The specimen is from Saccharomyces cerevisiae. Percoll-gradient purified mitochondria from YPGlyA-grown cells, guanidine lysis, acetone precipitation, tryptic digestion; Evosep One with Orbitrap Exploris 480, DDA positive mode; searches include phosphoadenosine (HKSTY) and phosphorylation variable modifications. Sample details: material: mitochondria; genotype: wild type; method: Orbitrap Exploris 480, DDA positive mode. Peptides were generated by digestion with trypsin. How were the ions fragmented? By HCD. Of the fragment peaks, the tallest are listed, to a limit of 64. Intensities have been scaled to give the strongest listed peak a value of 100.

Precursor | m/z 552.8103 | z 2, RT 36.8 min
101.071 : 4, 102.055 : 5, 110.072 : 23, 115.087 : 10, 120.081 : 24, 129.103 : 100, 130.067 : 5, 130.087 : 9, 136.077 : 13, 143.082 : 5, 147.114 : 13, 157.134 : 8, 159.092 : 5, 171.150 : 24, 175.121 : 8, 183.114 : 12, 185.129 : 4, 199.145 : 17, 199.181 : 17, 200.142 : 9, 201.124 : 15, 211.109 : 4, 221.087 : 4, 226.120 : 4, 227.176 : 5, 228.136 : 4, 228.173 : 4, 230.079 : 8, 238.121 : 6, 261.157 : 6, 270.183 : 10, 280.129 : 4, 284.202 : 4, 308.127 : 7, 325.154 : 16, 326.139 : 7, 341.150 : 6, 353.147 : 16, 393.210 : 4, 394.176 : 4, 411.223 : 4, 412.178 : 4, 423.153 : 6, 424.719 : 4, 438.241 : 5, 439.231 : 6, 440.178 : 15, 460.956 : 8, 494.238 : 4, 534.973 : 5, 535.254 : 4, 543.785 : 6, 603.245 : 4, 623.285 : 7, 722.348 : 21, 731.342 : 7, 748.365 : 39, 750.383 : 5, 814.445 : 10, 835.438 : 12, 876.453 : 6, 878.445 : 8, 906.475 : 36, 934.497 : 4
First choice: VVAIVESTMR
How sure: 99%
Lower-ranked matches: nothing close
PTMs: none
Calculated mass: 1103.6009 Da
Mass error: +4.7 ppm
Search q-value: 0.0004
Species: Saccharomyces cerevisiae
Order taken from the database: S7-M9
Marked peaks: 102.055 is E immonium; 171.150 is a2; 175.121 is y1; 199.145 is b2; 270.183 is b3; 494.238 is y4; 623.285 is y5; 722.348 is y6; 835.438 is y7; 906.475 is y8